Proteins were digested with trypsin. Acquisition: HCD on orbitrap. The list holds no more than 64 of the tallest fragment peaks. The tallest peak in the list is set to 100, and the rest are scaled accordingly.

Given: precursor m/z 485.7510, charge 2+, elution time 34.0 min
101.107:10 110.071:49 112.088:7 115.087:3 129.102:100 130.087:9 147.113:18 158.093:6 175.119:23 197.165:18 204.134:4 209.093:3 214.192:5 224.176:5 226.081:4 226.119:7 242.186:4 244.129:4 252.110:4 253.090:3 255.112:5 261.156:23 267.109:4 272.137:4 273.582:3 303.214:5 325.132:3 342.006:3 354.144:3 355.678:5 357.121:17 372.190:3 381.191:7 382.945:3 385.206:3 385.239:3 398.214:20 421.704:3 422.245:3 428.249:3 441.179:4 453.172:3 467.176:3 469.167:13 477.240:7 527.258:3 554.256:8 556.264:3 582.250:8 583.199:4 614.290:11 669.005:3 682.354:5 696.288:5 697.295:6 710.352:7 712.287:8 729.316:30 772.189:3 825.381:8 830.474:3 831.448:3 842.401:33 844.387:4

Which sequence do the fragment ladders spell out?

The precursor appears at m/z 485.7510 with charge 2+; its neutral mass is 969.487 Da.

From a start of water plus a proton (19.018), the y ions read from the C-terminal end:
y1 147.113: +128.095 = K
y2 261.156: +114.043 = N
y3 398.214: +137.058 = H
y4 527.258: +129.044 = E
y5 614.290: +87.032 = S
y6 729.316: +115.026 = D
y7 842.401: +113.085 = L/I
What remains between the final y ion and the whole peptide (MH+)? 128.09 = K

From the N-terminus, the b series, with one proton (1.007) as its origin:
b2 242.186: +241.179 = a gap, perhaps K + L/I
b 710.352: +468.166 = an unread stretch
Gap from the last b ion to MH+ - H2O: 242.13 = a gap, perhaps E + L/I, or K + N

Sequence matched: KLDSEHNK (theoretical mass 969.488 Da). The steps do not tell L from I, so the letters chosen there are not shown by the ladders.

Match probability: 99%
Fragment annotation: a1 at 101.11, Imm-H at 110.07, y1-H2O at 129.10, y1-NH3 at 130.09, y1 at 147.11, a2 at 214.19, b2-H2O at 224.18, b2 at 242.19, y2-NH3 at 244.13, int HN at 252.11, y2 at 261.16, int EH at 267.11, int SEH at 354.14, b6++ at 355.68, y3-NH3 at 381.19, y3 at 398.21, y7++ at 421.70, int DSEH at 469.17, p-NH3++ at 477.24, y4 at 527.26, b5-NH3 at 556.26, y5 at 614.29, a6 at 682.35, b6 at 710.35, y6-NH3 at 712.29, y6 at 729.32, y7-NH3 at 825.38, y7 at 842.40